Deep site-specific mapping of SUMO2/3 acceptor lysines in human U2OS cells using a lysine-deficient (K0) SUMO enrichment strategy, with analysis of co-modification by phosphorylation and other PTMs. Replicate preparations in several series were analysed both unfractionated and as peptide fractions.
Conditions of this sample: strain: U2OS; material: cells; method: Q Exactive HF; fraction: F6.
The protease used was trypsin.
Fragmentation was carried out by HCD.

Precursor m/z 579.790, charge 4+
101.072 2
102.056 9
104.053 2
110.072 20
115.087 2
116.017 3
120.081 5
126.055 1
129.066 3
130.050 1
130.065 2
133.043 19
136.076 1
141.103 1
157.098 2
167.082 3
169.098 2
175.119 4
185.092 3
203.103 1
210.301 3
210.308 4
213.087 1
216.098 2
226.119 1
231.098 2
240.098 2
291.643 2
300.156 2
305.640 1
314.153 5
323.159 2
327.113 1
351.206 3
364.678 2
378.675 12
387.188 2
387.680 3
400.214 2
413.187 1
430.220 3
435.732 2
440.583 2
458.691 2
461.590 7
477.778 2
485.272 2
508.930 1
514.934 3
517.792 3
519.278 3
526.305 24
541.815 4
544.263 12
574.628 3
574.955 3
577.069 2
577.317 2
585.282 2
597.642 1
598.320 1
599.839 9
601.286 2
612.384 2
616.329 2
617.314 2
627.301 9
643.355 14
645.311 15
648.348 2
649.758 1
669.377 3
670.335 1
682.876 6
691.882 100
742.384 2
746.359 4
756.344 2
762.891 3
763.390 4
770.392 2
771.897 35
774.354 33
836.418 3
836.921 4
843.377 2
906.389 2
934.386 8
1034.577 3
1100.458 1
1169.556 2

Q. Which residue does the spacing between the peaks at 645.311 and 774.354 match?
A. The spacing comes out at 129.043. That corresponds to glutamate (E), residue mass 129.043.

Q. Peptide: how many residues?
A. The peptide has 19 residues.

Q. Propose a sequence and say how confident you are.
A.
#1 RSWNTEC[Carbamidomethyl]PSFPGERPLQVR | 0.99

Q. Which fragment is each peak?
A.
- 175.119: y1
- 612.384: y5
- 477.778: y8++
- 526.305: y9++
- 351.206: y9+++
- 599.839: y10++
- 643.355: y11++
- 691.882: y12++
- 461.590: y12+++
- 771.897: y13++
- 514.934: y13+++
- 836.418: y14++
- 430.220: b3
- 544.263: b4
- 645.311: b5
- 323.159: b5++
- 774.354: b6
- 387.680: b6++
- 934.386: b7
- 1034.577: y9-NH3
- 517.792: y9-NH3++
- 682.876: y12-H2O++
- 762.891: y13-H2O++
- 763.390: y13-NH3++
- 627.301: b5-H2O
- 314.153: b5-H2O++
- 756.344: b6-H2O
- 378.675: b6-H2O++
- 458.691: b7-H2O++
- 1100.458: b9-H2O
- 617.314: a5
- 746.359: a6
- 906.389: a7
- 157.098: internal PS-CO
- 167.082: internal PS-H2O
- 185.092: internal PS
- 203.103: internal TE-CO
- 213.087: internal TE-H2O
- 216.098: internal NT
- 231.098: internal TE
- 101.072: imm Q
- 102.056: imm E
- 120.081: imm F
- 133.043: imm C(cam)
- 836.921: y14++ 13C

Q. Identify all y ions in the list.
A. y1, y5, y8, y9, y10, y11, y12, y13 and y14.